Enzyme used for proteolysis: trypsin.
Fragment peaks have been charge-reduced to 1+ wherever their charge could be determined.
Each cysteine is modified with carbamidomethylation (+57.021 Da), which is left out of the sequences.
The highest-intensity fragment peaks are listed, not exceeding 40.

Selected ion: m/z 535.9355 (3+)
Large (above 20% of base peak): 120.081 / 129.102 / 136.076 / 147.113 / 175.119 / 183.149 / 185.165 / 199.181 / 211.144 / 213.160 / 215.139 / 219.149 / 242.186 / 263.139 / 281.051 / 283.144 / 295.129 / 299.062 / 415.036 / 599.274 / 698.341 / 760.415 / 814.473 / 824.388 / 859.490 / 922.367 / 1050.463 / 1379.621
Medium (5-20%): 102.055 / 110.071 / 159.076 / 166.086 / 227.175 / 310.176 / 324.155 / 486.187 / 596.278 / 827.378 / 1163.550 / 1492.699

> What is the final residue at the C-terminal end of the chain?
The residue is arginine (R).

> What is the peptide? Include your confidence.
LLSELKQETDNCR (99%)

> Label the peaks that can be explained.
102.055 [immonium E] | 175.119 [y1] | 199.181 [a2] | 227.175 [b2] | 922.367 [y7] | 1050.463 [y8] | 1163.550 [y9] | 1379.621 [y11] | 1492.699 [y12]

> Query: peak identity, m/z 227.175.
The ion at m/z 227.175 is b2, corresponding to the first 2 residues (LL), charge 1+.

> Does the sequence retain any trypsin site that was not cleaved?
1, C-terminal to K6.